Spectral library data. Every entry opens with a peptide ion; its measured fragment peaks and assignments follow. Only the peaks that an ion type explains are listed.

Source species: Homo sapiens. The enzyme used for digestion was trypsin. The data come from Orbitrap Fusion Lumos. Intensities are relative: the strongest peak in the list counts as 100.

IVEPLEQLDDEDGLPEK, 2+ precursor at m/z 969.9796
183.149 [35] = internal PL-28; 185.164 [59] = a2; 199.108 [5] = internal EP-28; 211.144 [21] = internal PL; 213.159 [43] = b2; 227.102 [11] = internal EP
229.117 [9] = internal VE; 242.147 [6] = internal QL; 243.133 [9] = internal LE; 258.107 [8] = internal EQ; 276.158 [5] = y2; 340.187 [29] = internal EPL
342.203 [10] = b3; 355.197 [7] = y3-18; 371.191 [5] = internal LEQ; 373.208 [100] = y3; 468.246 [19] = internal PLEQ; 543.313 [26] = y5
581.326 [7] = internal PLEQL; 787.384 [12] = y7; 790.378 [7] = y14-18^2+; 799.383 [45] = y14^2+; 902.405 [17] = y8; 1017.434 [45] = y9
1130.520 [37] = y10; 1241.555 [26] = y11-17; 1258.577 [19] = y11; 1370.600 [6] = y12-17; 1387.622 [35] = y12; 1597.758 [32] = y14
1708.802 [9] = y15-18
Conf.: 99%